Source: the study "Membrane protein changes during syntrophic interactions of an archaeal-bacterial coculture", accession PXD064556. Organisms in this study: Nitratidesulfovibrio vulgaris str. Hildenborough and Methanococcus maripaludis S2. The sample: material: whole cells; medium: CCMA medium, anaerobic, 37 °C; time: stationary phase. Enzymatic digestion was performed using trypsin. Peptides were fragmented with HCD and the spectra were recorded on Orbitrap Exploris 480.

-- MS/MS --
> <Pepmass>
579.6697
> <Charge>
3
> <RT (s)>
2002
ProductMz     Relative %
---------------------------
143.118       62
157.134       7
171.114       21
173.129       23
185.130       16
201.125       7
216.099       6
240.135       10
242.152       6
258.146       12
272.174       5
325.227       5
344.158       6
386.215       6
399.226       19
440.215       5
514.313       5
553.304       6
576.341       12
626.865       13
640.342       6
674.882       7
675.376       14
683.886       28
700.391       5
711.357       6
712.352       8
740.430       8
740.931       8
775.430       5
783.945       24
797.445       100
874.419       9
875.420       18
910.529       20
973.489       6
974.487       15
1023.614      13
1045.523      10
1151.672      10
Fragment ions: 143.118 -> a(2), 157.134 -> int. AL-28, 171.114 -> b(2), 173.129 -> int. LS-28, 185.130 -> int. AL, 201.125 -> int. LS, 216.099 -> int. NT, 240.135 -> b(3)-18, 242.152 -> int. GAL, 258.146 -> b(3), 272.174 -> y(2), 344.158 -> int. NTGA, 386.215 -> y(3), 399.226 -> y(6)(2+), 514.313 -> y(4), 576.341 -> y(10)(2+), 626.865 -> y(11)(2+), 674.882 -> y(12)-18(2+), 675.376 -> y(12)-17(2+), 683.886 -> y(12)(2+), 700.391 -> y(5), 740.430 -> y(13)(2+), 740.931 -> y(13)(2+) isotope, 775.430 -> y(14)-17(2+), 783.945 -> y(14)(2+), 797.445 -> y(6), 910.529 -> y(7), 1023.614 -> y(8), 1151.672 -> y(10)
Suggested sequence: GLSLNTGALLPWKNPR (0.99)
Elemental formula: C79H129N23O21; Precursor mass error: +8.0 ppm; Source protein: UvrABC system protein A (uvrA, Q72AK5); Species: Nitratidesulfovibrio vulgaris; Observed mass: 1735.987 Da; Stretches of unproven order: G1-L2, G7-A8, P15-R16